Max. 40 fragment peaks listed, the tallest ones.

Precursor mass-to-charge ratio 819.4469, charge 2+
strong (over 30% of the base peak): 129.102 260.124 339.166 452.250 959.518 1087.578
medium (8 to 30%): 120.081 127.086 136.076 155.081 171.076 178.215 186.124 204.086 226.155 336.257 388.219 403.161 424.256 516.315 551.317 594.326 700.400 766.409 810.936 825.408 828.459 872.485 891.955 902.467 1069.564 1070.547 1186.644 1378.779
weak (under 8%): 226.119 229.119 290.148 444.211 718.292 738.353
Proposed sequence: (pyro)-QVQLVQSGAEVKKPGS - 0.99
Formula: C71H120N20O24
Mass error: +0.5 ppm
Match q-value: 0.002
Neutral mass: 1636.879 Da
Labelled peaks:
- 127.086: internal PG-CO
- 155.081: internal PG
- 226.155: internal KP
- 229.119: internal EV
- 260.124: y3
- 339.166: b3
- 388.219: y4
- 424.256: a4
- 452.250: b4
- 516.315: y5
- 551.317: b5
- 766.409: b7
- 810.936: precursor-NH3²⁺
- 872.485: y9
- 959.518: y10
- 1069.564: y11-H2O
- 1070.547: y11-NH3
- 1087.578: y11
- 1186.644: y12
- 1378.779: b13

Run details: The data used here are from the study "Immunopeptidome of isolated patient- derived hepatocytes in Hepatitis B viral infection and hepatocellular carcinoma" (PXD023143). The sample was obtained from Homo sapiens. Sample conditions: extract: HLA-I bound peptides (immunoprecipitation). Digestion enzyme: none used. Fragmentation: HCD; instrument: Orbitrap Fusion Lumos.